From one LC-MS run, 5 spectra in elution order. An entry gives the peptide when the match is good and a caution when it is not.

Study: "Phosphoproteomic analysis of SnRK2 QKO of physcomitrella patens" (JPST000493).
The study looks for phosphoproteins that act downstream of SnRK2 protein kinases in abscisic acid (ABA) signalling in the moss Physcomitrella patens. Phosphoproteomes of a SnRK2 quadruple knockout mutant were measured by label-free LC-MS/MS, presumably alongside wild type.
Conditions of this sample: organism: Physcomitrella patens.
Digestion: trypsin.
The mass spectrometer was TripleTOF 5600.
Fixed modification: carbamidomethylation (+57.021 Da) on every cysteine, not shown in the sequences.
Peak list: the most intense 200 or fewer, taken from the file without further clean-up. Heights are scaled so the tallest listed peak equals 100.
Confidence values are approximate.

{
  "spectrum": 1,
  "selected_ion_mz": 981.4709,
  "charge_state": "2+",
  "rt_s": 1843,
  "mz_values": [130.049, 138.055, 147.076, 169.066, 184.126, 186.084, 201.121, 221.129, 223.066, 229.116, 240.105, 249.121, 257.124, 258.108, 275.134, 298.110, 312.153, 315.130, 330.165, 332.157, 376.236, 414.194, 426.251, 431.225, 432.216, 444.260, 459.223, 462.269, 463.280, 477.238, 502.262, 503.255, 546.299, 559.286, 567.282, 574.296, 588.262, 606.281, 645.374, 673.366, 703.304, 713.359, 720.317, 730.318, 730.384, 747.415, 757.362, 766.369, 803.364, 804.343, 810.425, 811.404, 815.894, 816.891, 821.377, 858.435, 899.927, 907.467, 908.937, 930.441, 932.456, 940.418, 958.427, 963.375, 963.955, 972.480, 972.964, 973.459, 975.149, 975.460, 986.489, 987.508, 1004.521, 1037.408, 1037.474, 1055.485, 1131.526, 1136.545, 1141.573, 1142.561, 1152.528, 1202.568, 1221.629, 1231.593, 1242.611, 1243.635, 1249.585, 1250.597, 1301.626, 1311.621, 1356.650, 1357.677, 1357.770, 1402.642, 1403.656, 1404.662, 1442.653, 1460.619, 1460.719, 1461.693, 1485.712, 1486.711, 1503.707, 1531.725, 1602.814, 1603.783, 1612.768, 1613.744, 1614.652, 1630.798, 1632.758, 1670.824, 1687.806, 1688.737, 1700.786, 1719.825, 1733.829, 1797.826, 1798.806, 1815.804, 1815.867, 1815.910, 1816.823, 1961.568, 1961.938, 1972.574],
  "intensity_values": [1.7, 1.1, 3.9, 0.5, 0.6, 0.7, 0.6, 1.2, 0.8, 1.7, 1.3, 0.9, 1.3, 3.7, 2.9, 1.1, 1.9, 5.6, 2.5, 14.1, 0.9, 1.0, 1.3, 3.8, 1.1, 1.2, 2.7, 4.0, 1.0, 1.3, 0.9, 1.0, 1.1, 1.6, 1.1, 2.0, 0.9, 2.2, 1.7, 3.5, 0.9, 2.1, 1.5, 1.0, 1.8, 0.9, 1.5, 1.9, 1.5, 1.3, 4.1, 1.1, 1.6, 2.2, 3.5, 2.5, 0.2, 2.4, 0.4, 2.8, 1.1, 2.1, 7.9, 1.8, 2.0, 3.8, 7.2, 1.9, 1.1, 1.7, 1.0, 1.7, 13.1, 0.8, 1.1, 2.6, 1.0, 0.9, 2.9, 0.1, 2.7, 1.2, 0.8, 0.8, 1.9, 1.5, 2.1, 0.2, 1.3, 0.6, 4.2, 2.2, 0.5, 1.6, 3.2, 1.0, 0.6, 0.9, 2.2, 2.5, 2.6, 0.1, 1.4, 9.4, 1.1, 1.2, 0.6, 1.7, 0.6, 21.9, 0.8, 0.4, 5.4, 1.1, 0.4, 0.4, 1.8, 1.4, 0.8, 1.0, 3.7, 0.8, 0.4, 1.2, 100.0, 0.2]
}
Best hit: none found

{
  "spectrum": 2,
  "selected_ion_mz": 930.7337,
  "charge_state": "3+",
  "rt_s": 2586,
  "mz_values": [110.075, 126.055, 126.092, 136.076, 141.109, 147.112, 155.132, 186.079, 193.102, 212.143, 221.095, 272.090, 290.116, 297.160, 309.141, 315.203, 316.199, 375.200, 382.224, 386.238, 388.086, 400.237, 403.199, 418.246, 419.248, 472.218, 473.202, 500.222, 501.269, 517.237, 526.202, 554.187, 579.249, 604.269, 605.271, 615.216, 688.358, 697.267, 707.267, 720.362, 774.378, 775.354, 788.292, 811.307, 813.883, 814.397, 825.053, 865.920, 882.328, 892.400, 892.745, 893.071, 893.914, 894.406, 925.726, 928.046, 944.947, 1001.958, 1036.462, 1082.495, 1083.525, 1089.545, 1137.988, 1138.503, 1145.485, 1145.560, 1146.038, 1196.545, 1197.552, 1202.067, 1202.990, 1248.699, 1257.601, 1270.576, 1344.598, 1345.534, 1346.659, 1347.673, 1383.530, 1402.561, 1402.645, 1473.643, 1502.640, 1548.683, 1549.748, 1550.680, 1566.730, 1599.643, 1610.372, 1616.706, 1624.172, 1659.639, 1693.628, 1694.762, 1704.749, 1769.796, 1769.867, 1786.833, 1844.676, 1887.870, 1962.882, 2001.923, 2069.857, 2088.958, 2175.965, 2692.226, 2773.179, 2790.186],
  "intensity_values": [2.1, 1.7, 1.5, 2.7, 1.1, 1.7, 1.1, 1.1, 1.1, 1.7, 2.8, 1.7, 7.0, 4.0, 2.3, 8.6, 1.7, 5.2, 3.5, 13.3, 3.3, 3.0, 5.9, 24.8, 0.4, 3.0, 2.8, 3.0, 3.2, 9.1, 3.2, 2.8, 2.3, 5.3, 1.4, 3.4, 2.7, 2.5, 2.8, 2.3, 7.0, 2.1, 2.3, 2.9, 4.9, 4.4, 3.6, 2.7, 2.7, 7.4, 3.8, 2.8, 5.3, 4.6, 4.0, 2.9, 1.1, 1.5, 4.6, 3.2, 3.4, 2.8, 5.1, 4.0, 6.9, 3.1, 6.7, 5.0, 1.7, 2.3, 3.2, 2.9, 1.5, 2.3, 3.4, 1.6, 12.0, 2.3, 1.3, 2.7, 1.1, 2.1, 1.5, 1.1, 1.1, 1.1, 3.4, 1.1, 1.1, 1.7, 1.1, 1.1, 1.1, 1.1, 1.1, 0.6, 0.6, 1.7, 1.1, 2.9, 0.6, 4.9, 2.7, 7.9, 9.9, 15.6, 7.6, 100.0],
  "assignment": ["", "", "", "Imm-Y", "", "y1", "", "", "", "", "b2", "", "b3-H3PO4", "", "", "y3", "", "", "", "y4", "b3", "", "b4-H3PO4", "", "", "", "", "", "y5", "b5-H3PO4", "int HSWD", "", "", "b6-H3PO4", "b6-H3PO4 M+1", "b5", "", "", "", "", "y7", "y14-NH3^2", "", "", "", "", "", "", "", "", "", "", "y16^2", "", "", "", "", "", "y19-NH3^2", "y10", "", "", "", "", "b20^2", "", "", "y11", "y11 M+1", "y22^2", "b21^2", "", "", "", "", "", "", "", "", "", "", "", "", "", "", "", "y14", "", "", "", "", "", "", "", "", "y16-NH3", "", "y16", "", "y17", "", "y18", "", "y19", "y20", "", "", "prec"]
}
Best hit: YGS[+79.9663]LNSSNTGYQELNGNHSWDAPAK
Reliability: 99%

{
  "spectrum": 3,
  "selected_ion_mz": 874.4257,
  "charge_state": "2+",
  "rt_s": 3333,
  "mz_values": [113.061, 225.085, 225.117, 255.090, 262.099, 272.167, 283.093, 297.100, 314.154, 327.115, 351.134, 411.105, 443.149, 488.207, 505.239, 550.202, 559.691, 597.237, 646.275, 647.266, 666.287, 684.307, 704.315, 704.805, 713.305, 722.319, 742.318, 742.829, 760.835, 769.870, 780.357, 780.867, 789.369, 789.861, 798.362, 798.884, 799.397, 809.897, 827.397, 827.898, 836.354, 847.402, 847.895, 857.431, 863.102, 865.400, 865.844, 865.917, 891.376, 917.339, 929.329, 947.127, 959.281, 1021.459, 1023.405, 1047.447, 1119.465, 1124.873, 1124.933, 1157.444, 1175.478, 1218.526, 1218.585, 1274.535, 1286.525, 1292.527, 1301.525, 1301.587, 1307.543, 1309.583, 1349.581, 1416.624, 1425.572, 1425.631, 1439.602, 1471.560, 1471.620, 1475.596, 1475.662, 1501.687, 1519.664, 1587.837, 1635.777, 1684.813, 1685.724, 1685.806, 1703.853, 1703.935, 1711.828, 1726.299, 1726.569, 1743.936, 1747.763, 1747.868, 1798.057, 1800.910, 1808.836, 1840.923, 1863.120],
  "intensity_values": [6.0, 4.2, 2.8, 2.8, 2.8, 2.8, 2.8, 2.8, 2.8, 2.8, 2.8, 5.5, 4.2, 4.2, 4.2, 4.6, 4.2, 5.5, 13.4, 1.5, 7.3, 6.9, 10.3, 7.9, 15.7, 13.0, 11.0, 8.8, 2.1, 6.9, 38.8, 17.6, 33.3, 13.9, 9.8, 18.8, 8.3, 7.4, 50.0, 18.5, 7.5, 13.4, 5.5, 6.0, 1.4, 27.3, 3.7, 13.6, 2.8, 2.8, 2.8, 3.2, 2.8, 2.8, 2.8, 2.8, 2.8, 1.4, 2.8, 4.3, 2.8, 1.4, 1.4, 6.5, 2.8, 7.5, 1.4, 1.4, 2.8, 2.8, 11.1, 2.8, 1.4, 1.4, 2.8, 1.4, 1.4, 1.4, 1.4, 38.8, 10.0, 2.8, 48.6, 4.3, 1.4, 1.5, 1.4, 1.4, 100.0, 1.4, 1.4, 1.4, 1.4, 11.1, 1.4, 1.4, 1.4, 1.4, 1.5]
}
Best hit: none found

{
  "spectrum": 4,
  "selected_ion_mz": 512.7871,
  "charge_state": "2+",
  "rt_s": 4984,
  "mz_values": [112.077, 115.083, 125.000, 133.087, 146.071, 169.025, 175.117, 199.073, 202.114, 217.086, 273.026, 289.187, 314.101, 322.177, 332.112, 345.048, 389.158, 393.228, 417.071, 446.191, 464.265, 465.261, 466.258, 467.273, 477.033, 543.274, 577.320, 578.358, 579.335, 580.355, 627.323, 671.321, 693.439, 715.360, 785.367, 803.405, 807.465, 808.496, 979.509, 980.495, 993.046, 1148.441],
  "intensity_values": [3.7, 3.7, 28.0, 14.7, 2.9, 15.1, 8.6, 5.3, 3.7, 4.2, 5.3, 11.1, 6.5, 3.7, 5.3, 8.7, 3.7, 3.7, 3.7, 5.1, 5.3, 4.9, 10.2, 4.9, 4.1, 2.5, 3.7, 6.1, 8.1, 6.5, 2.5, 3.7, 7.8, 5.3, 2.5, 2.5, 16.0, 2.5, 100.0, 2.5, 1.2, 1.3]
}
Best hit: not identified

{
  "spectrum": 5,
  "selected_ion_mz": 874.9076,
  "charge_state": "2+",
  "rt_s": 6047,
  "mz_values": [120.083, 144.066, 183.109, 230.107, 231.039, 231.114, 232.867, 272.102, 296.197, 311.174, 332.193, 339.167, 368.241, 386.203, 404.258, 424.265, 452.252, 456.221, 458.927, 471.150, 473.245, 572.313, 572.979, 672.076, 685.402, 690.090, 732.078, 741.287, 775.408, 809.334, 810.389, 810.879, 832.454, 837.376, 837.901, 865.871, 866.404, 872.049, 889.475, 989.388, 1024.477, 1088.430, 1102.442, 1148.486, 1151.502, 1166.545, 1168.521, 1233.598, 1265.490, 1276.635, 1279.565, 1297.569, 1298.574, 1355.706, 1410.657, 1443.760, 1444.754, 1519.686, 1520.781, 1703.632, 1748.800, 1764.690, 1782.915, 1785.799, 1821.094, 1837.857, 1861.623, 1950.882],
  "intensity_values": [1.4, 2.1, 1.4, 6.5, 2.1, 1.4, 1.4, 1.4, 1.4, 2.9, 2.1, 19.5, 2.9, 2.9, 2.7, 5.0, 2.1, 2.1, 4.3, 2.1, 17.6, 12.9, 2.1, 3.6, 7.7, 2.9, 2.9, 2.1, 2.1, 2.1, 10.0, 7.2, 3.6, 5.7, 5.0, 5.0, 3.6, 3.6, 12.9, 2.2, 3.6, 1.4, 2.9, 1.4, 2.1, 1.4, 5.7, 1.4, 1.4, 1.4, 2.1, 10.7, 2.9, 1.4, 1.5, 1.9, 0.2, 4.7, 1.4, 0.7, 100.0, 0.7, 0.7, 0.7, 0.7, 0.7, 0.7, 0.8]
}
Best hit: no confident match